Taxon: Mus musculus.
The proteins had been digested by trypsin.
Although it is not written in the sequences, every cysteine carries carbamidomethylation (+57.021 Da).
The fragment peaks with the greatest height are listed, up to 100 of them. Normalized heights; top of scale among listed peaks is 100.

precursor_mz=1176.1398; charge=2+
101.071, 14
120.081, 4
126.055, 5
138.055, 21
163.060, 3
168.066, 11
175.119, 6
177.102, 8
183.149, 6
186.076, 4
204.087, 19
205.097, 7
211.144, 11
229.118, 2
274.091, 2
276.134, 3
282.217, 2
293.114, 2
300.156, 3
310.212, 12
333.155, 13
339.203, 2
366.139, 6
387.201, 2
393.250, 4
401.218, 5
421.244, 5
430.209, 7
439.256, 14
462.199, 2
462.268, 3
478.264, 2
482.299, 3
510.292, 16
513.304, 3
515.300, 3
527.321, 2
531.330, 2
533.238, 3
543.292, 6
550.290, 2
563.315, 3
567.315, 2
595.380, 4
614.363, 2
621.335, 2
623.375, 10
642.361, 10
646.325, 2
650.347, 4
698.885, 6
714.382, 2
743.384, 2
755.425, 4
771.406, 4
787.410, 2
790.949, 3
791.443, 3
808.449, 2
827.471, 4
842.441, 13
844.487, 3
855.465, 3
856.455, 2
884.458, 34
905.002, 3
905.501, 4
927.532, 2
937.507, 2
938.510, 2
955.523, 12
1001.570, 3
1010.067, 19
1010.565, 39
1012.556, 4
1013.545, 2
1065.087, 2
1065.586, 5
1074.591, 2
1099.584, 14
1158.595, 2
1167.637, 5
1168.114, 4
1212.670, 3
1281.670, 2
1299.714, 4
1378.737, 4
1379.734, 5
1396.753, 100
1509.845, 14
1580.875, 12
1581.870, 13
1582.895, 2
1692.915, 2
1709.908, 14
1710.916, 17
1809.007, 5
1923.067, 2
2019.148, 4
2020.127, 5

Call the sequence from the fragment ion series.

The precursor sits at m/z 1176.1398 with charge 2+, so the neutral mass is 2350.265 Da.

The y ladder begins at 19.018 (water plus a proton) and is read from the C-terminus:
y1 175.119: +156.101 = R
y 462.268: +287.149 = a gap consistent with M + R
y 563.315: +101.047 = T
y 650.347: +87.032 = S
y 787.410: +137.063 = H
y 884.458: +97.048 = P
y 1012.556: +128.098 = K
y 1099.584: +87.028 = S
y 1212.670: +113.086 = L/I
y 1299.714: +87.044 = S
y 1396.753: +97.039 = P
y 1509.845: +113.092 = L/I
y 1580.875: +71.030 = A
y 1709.908: +129.033 = E
From the final y ion to the whole peptide (MH+): 641.36 = a gap that this step does not resolve

The b-ion series, read from the N-terminus, with a start of 1.007 (one proton):
b2 205.097: +204.090 = a gap consistent with F + G
b3 333.155: +128.058 = Q
b4 430.209: +97.054 = P
b5 543.292: +113.083 = L/I
b6 642.361: +99.069 = V
b7 771.406: +129.045 = E
b8 842.441: +71.035 = A
b9 955.523: +113.082 = L/I

The steps fix (204.090 Da)QPLVEALPSLSKPHST(287.149 Da)R, where a mass stands for residues that they leave open. Read L as L or I.

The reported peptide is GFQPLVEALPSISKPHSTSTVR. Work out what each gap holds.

204.090 = GF (calculated 204.090)
287.149 = STV (calculated 287.148)
Calculated mass 2350.264 Da; observed 2350.265 Da.

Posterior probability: 99%
Marked peaks:
immonium Q: 101.071
immonium F: 120.081
y1: 175.119
a2: 177.102
int. PL-CO: 183.149
b2: 205.097
int. PL: 211.144
int. VE: 229.118
int. FQ: 276.134
int. VEA: 300.156
int. PLV: 310.212
b3: 333.155
int. QPL: 339.203
b4: 430.209
int. PLVE: 439.256
y4: 462.268
int. PLVEA: 510.292
int. PSISK: 513.304
a5: 515.300
b5: 543.292
y5: 563.315
a6: 614.363
int. PLVEAL: 623.375
b6: 642.361
y6: 650.347
y13^2+: 698.885
y14^2+: 755.425
b7: 771.406
y7: 787.410
y15^2+: 790.949
y15^2+ 13C: 791.443
b8: 842.441
y16^2+: 855.465
y8: 884.458
y17^2+: 905.002
y17^2+ 13C: 905.501
a9: 927.532
b9-H2O: 937.507
b9-NH3: 938.510
b9: 955.523
y19^2+: 1010.067
y19^2+ 13C: 1010.565
y9: 1012.556
y20-H2O^2+: 1065.087
y20-NH3^2+: 1065.586
y10: 1099.584
p-NH3^2+: 1167.637
y11: 1212.670
y12: 1299.714
y13-H2O: 1378.737
y13-NH3: 1379.734
y13: 1396.753
y14: 1509.845
y15: 1580.875
y15 13C: 1581.870
y16-NH3: 1692.915
y16: 1709.908
y16 13C: 1710.916
y17: 1809.007
y19: 2019.148